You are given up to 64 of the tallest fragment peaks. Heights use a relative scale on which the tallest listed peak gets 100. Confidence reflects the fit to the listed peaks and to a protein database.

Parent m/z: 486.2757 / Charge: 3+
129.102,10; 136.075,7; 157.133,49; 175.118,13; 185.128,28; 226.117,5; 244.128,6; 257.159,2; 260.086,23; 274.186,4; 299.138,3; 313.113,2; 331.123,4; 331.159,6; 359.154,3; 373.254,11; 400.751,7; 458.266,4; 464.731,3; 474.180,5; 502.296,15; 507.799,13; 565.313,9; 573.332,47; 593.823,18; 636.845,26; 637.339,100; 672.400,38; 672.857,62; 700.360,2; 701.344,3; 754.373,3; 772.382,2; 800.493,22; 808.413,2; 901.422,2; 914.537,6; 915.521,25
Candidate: LASGDVNKVAEVVR - 0.99
Monoisotopic mass: 1455.8045 Da | Precursor mass error: +0.5 ppm | Source protein: RNA polymerase-binding transcription factor CarD (carD, A0R561) | Location: 96-109 | Protein's organism: Mycolicibacterium smegmatis | Neutral mass: 1455.805 Da
Fragment assignments:
157.133  a2+
573.332  y5+
672.400  y6+
185.128  b2+
636.845  y12++
260.086  internal-SGD
800.493  y7+
502.296  y4+
175.118  y1+
373.254  y3+
400.751  y7++
914.537  y8+
274.186  y2+
331.123  internal-ASGD
359.154  internal-SGDV
257.159  y2-NH3+

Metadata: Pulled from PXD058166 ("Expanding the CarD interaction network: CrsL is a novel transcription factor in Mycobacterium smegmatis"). The sample under study is from Mycolicibacterium smegmatis. Sample conditions: material: cells; genotype: CarD-FLAG; treatment: anhydrotetracycline induction; dose: 1 ng/mL anhydrotetracycline; time: stationary phase (24 h); medium: Middlebrook 7H9 with 0.2% glycerol and 0.05% Tween 80; extract: anti-FLAG immunoprecipitation eluate. Cleavage enzyme: trypsin. The spectra come from Orbitrap Fusion Lumos, and fragmentation was by HCD.